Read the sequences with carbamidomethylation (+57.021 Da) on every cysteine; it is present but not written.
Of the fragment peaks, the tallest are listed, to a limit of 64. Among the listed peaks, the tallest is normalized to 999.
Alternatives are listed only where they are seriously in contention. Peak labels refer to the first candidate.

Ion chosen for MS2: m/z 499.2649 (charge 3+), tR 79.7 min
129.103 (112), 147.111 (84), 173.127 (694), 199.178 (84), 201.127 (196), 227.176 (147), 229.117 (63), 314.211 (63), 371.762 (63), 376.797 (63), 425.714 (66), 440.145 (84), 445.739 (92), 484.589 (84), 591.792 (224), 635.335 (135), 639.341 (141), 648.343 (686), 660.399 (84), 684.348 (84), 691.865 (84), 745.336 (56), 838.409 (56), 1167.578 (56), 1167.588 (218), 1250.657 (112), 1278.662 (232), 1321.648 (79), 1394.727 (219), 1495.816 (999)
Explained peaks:
147.111 y1 +K
591.792 y10²⁺
648.343 y11²⁺ +L
1394.727 y12 +V
201.127 b2 +TV
314.211 b3 +L
838.409 b7
1278.662 b11
129.103 y1-H2O
639.341 y11-H2O²⁺
173.127 a2
1250.657 a11
199.178 int. LI-CO
227.176 int. LI
Interpretation: TVLIMELINNVAK with a potassium ion in place of a proton (+37.956 Da) (unlocalised)
Certainty: high
Could also be: none in contention
Observed mass: 1494.773 Da

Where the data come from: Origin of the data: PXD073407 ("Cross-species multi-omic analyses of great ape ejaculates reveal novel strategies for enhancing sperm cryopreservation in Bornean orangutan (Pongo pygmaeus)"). Species in the dataset: Pan troglodytes and Pongo pygmaeus. Sample conditions: material: sperm cells. Digestion was done with trypsin. Instrument = Orbitrap Fusion.